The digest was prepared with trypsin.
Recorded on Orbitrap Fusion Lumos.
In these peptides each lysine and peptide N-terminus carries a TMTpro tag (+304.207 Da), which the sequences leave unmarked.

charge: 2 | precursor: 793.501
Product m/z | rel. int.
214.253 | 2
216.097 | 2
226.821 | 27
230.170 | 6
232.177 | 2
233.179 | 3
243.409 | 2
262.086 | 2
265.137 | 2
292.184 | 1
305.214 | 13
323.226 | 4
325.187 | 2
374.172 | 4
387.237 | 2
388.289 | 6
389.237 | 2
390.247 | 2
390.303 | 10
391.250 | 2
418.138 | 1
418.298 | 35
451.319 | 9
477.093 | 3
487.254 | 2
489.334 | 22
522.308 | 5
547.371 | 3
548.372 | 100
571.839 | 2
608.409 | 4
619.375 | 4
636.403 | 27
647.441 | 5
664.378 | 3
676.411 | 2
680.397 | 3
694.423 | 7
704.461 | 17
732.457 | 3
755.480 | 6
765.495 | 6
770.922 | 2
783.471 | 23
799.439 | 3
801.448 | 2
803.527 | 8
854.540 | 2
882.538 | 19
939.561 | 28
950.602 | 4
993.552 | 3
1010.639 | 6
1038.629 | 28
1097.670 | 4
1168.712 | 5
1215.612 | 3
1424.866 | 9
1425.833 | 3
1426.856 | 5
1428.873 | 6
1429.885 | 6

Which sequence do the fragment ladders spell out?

At charge 2+, a precursor m/z of 793.501 gives a neutral mass of 1584.987 Da.

y series (read from the C-terminus; start 19.018, water plus a proton):
y1 451.319: +432.301 = K(+304.21)
y2 548.372: +97.053 = P
y3 647.441: +99.069 = V
y4 704.461: +57.020 = G
y5 803.527: +99.066 = V
y6 950.602: +147.075 = F
y7 1097.670: +147.068 = F
y8 1168.712: +71.042 = A
Step from the final y ion to the whole peptide (MH+): 417.28 = L/I with the terminal +304.21

Beginning at a proton (1.007), read the b ions from the N-terminus:
b1 418.298: +417.291 = L/I with the terminal +304.21
b2 489.334: +71.036 = A
b3 636.403: +147.069 = F
b4 783.471: +147.068 = F
b5 882.538: +99.067 = V
b6 939.561: +57.023 = G
b7 1038.629: +99.068 = V
Remainder from the last b ion to MH+ minus water: 529.36 = possibly K(+304.21) + P (order not shown)

Calculated mass 1584.989 Da; matched peptide IAFFVGVPK. The ladders do not distinguish L from I.

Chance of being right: 0.99
Matched peaks: 451.319: y1, 548.372: y2, 647.441: y3, 704.461: y4, 803.527: y5, 950.602: y6, 1097.670: y7, 1168.712: y8, 418.298: b1, 489.334: b2, 636.403: b3, 783.471: b4, 882.538: b5, 939.561: b6, 1038.629: b7, 390.303: a1, 608.409: a3, 755.480: a4, 854.540: a5, 1010.639: a7, 305.214: intact tag